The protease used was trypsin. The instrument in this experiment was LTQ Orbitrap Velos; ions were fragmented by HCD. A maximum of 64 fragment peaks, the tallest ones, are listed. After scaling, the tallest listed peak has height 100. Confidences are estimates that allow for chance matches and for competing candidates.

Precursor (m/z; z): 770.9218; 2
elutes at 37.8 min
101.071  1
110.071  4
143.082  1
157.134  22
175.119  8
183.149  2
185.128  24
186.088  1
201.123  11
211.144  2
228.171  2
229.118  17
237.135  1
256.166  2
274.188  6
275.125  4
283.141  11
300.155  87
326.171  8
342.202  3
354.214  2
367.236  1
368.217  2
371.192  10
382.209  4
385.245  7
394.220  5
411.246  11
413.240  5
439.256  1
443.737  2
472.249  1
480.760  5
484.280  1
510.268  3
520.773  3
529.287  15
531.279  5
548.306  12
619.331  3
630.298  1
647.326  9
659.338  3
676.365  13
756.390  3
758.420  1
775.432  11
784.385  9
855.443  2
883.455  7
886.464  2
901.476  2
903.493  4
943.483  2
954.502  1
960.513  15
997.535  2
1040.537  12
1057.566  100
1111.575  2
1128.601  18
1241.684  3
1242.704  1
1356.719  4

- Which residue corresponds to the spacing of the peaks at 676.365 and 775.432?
  It works out to 99.067, which fits valine (V) (residue mass 99.068).

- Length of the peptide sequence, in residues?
  14 amino acid residues.

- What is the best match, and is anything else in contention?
  ALDLAPGQVQHHVR
Match probability: 99%

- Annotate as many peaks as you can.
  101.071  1 immonium Q
110.071  4 immonium H
143.082  1 ?
157.134  22 a2
175.119  8 y1
183.149  2 ?
185.128  24 b2
186.088  1 internal GQ
201.123  11 internal LD-CO
211.144  2 ?
228.171  2 ?
229.118  17 internal LD
237.135  1 internal HV
256.166  2 ?
274.188  6 y2
275.125  4 internal HH
283.141  11 internal PGQ
300.155  87 b3
326.171  8 ?
342.202  3 internal LDL
354.214  2 ?
367.236  1 ?
368.217  2 ?
371.192  10 ?
382.209  4 internal PGQV
385.245  7 a4
394.220  5 y3-NH3
411.246  11 y3
413.240  5 b4
439.256  1 ?
443.737  2 y7-NH3²⁺
472.249  1 y8-NH3²⁺
480.760  5 y8²⁺
484.280  1 b5
510.268  3 internal PGQVQ
520.773  3 y9-NH3²⁺
529.287  15 y9²⁺
531.279  5 y4-NH3
548.306  12 y4
619.331  3 ?
630.298  1 ?
647.326  9 internal PGQVQH
659.338  3 y5-NH3
676.365  13 y5
756.390  3 ?
758.420  1 ?
775.432  11 y6
784.385  9 ?
855.443  2 ?
883.455  7 ?
886.464  2 y7-NH3
901.476  2 ?
903.493  4 y7
943.483  2 y8-NH3
954.502  1 ?
960.513  15 y8
997.535  2 ?
1040.537  12 y9-NH3
1057.566  100 y9
1111.575  2 y10-NH3
1128.601  18 y10
1241.684  3 y11
1242.704  1 ?
1356.719  4 y12

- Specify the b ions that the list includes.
  b2, b3, b4 and b5.